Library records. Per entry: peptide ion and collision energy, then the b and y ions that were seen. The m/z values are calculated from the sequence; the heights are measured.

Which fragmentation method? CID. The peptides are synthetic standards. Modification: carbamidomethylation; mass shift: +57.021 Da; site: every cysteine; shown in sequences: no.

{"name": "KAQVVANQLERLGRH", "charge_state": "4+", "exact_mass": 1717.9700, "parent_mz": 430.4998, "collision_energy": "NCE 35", "mz_values": [200.139, 241.645, 263.671, 294.175, 299.190, 312.178, 319.696, 328.198, 336.861, 356.211, 369.199, 374.876, 384.217, 398.555, 413.239, 420.240, 440.759, 464.600, 476.782, 504.789, 521.974, 526.335, 530.966, 561.810, 597.372, 619.354, 638.385, 646.863, 711.415, 839.473], "intensity_values": [7, 2, 23, 3, 22, 1, 3, 5, 4, 7, 7, 21, 26, 32, 4, 11, 70, 4, 3, 25, 4, 33, 5, 39, 100, 4, 6, 8, 2, 2], "label": ["b2+", "y4++", "b5++", "y7+++", "b6++", "y2+", "y5++", "b3+", "y8+++", "b7++", "y3+", "y9+++", "y6++", "y10+++", "b11+++", "b8++", "y7++", "y12+++", "b9++", "y8++", "b14+++", "b5+", "y14+++", "y9++", "b6+", "b11++", "y5+", "y11++", "b7+", "b8+"]}

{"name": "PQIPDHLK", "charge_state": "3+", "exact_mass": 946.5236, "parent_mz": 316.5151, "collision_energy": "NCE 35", "mz_values": [147.113, 199.132, 226.119, 260.197, 305.171, 339.203, 344.674, 361.713, 397.256, 401.216, 425.743, 512.283, 551.282, 609.336], "intensity_values": [43, 100, 52, 29, 95, 67, 62, 57, 24, 24, 14, 14, 29, 38], "label": ["y1+", "y3++", "b2+", "y2+", "y5++", "b3+", "b6++", "y6++", "y3+", "b7++", "y7++", "y4+", "b5+", "y5+"]}

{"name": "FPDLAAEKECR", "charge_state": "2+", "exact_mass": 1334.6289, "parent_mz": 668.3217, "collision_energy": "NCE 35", "mz_values": [245.128, 335.150, 360.155, 361.169, 396.687, 432.206, 464.192, 473.239, 488.748, 501.251, 544.277, 546.261, 581.266, 592.287, 594.788, 615.314, 721.330, 744.356, 792.367, 863.404, 872.451, 976.488, 1001.494, 1091.515, 1161.525, 1188.568], "intensity_values": [4, 42, 26, 5, 2, 7, 19, 10, 28, 2, 14, 55, 2, 35, 100, 15, 30, 13, 71, 67, 9, 27, 25, 26, 4, 3], "label": ["b2+", "y2+", "b3+", "y5++", "y6++", "y7++", "y3+", "b4+", "y8++", "b9++", "b5+", "y9++", "b10++", "y4+", "y10++", "b6+", "y5+", "b7+", "y6+", "y7+", "b8+", "y8+", "b9+", "y9+", "b10+", "y10+"]}

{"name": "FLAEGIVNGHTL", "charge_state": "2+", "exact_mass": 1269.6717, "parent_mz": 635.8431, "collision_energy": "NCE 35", "mz_values": [233.150, 261.160, 332.197, 370.208, 405.727, 427.230, 461.239, 470.248, 505.767, 518.261, 541.273, 562.309, 570.296, 640.341, 730.413, 753.425, 810.447, 844.456, 901.478, 939.489, 1010.527, 1038.537, 1139.584], "intensity_values": [12, 12, 5, 3, 3, 5, 10, 7, 22, 5, 20, 22, 100, 3, 10, 12, 20, 5, 2, 10, 33, 2, 5], "label": ["y2+", "b2+", "b3+", "y3+", "y8++", "y4+", "b4+", "y9++", "y10++", "b5+", "y5+", "y11++", "b11++", "y6+", "b7+", "y7+", "y8+", "b8+", "b9+", "y9+", "y10+", "b10+", "b11+"]}

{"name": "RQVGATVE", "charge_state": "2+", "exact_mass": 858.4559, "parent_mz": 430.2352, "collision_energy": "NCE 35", "mz_values": [148.060, 247.129, 285.167, 307.174, 348.177, 356.709, 384.235, 419.214, 441.257, 476.235, 512.294, 575.304, 613.342, 712.410], "intensity_values": [35, 16, 4, 1, 76, 34, 8, 2, 1, 6, 21, 5, 24, 100], "label": ["y1+", "y2+", "b2+", "b6++", "y3+", "b7++", "b3+", "y4+", "b4+", "y5+", "b5+", "y6+", "b6+", "b7+"]}

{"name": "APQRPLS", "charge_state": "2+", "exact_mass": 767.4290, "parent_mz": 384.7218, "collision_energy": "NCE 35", "mz_values": [169.097, 300.677, 316.187, 332.200, 349.203, 453.257, 472.288, 600.346, 663.394, 697.399], "intensity_values": [7, 7, 6, 36, 100, 7, 12, 27, 5, 2], "label": ["b2+", "y5++", "y3+", "b6++", "y6++", "b4+", "y4+", "y5+", "b6+", "y6+"]}

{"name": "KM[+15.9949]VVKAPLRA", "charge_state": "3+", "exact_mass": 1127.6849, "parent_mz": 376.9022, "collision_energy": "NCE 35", "mz_values": [228.650, 246.156, 264.169, 276.138, 301.688, 328.216, 337.207, 359.240, 427.285, 442.275, 456.293, 474.274, 500.802, 527.330, 602.369, 655.425, 673.407, 754.493], "intensity_values": [98, 2, 68, 3, 5, 68, 29, 41, 7, 4, 100, 15, 34, 30, 23, 5, 6, 1], "label": ["y4++", "y2+", "y5++", "b2+", "b5++", "y6++", "b6++", "y3+", "y8++", "b8++", "y4+", "b4+", "y9++", "y5+", "b5+", "y6+", "b6+", "y7+"]}

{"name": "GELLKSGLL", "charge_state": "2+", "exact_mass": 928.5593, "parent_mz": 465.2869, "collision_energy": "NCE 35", "mz_values": [132.102, 187.071, 245.186, 300.155, 302.207, 343.198, 372.255, 389.239, 399.740, 413.239, 436.776, 517.334, 541.334, 628.366, 630.419, 685.388, 743.503, 798.472], "intensity_values": [3, 43, 11, 49, 1, 2, 50, 14, 19, 39, 2, 63, 9, 2, 95, 18, 100, 82], "label": ["y1+", "b2+", "y2+", "b3+", "y3+", "b7++", "y7++", "y4+", "b8++", "b4+", "y8++", "y5+", "b5+", "b6+", "y6+", "b7+", "y7+", "b8+"]}

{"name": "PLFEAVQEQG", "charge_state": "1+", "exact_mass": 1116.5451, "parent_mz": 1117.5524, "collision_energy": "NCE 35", "mz_values": [333.140, 358.213, 461.199, 487.255, 558.292, 560.267, 631.305, 657.361, 760.347, 785.419, 907.416, 914.462, 1020.500, 1042.520], "intensity_values": [2, 3, 4, 12, 24, 4, 4, 44, 2, 43, 4, 96, 1, 100], "label": ["y3+", "b3+", "y4+", "b4+", "b5+", "y5+", "y6+", "b6+", "y7+", "b7+", "y8+", "b8+", "y9+", "b9+"]}